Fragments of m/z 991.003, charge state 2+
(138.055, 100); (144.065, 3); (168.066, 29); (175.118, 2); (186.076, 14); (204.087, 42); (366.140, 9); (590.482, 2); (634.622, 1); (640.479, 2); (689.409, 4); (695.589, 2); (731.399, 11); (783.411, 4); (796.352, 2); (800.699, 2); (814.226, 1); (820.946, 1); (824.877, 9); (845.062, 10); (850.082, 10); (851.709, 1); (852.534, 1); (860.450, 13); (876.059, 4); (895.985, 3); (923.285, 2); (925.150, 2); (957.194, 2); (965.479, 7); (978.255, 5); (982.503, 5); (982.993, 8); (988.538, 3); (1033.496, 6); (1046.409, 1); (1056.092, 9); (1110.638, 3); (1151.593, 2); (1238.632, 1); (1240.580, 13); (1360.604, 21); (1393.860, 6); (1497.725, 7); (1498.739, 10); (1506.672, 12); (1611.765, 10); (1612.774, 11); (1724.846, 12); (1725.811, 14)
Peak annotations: y1 (175.118) | y6 (731.399) | y7 (860.450) | precursor-NH3^2 (982.503) | y8 (988.538) | y9 (1151.593) | y10 (1238.632) | y12 (1497.725) | y12 M+1 (1498.739) | y13 (1611.765) | y13 M+1 (1612.774) | y14 (1724.846)
Rank 1: KQLNSD[Carbamidomethyl]SYKEELTVNR
Probability: 40%
Precursor neutral mass: 1979.991 Da

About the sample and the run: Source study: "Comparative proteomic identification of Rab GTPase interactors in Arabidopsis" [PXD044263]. The sample was obtained from Arabidopsis thaliana. Recorded for this sample: strain: Col-0; material: roots; treatment: naphthyl acetic acid; dose: 5 µM; time: 3 days after treatment (17 days growth); medium: 0.3x Murashige and Skoog, 1% sucrose, liquid; extract: anti-GFP co-immunoprecipitation of crosslinked microsomes. Digestion protease: trypsin. The experiment used Q Exactive as its mass spectrometer.